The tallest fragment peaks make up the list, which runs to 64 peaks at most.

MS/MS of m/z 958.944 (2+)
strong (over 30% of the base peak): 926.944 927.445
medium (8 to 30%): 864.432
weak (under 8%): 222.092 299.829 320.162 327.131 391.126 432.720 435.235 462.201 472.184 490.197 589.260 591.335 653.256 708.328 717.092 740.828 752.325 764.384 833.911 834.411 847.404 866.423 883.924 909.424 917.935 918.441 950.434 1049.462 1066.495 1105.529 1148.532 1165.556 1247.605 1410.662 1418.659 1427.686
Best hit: GEM(+15.99)GVYVVSDGSERPYR
Conf.: almost certain
Chemical formula: C81H125N23O29S | Calculated monoisotopic mass: 1915.8734 Da | Share of listed intensity explained: 86% | Bond coverage: 8 of 16 | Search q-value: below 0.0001 | Observed mass: 1915.873 Da
Explained peaks: {"435.24": "y_3", "591.34": "y_4", "864.43": "y_7", "1066.50": "y_9", "1165.56": "y_10", "1427.69": "y_12", "391.13": "b_4", "490.20": "b_5", "653.26": "b_6", "752.33": "b_7", "847.40": "y_7-NH3", "1049.46": "y_9-NH3", "1148.53": "y_10-NH3", "1247.61": "y_11-NH3", "1410.66": "y_12-NH3", "327.13": "b_4-CH4SO", "472.18": "b_5-H2O", "589.26": "b_6-CH4SO", "1418.66": "b_14-CH4SO", "462.20": "a_5", "926.94": "prec-CH4SO^2+", "950.43": "prec-NH3^2+", "320.16": "int GVY", "927.45": "prec-CH4SO^2+ M+1"}

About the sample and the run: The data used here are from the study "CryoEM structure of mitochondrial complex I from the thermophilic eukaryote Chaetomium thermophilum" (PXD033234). The sample comes from Thermochaetoides thermophila. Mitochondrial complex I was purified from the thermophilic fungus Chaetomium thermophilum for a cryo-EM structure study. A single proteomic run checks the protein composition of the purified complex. Sample details: material: purified mitochondrial complex I. Protein cleavage by trypsin. MS/MS on Orbitrap Fusion Lumos, fragmentation by HCD.